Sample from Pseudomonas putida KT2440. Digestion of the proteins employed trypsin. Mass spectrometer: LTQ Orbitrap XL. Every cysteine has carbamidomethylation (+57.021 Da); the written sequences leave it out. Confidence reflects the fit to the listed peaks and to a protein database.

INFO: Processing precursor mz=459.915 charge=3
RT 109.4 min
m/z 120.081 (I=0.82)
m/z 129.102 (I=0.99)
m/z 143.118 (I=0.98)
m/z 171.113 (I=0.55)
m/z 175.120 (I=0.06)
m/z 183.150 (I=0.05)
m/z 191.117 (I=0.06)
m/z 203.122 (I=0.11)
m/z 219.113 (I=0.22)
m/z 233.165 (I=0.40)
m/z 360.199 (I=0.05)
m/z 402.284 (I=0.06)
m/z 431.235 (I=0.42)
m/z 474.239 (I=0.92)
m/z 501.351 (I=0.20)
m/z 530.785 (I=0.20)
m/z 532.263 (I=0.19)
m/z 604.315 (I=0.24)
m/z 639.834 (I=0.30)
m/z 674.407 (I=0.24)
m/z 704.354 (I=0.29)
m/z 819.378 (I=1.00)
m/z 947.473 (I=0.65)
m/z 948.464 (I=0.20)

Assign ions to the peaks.
175.12 (y1 +R), 360.20 (y3 +NA), 431.24 (y4 +A), 704.35 (y6 +CL), 819.38 (y7 +D), 947.47 (y8 +K), 474.24 (y8²⁺), 530.79 (y9²⁺ +I), 604.32 (y10²⁺ +F), 639.83 (y11²⁺ +A), 171.11 (b2 +VA), 143.12 (a2), 191.12 (int(AF-CO)), 219.11 (int(AF)), 120.08 (imm F)

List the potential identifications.
VAFIKDCLANAR
P(correct): 99%
Other candidates: none

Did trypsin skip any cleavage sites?
Number missed: 1, directly after K5.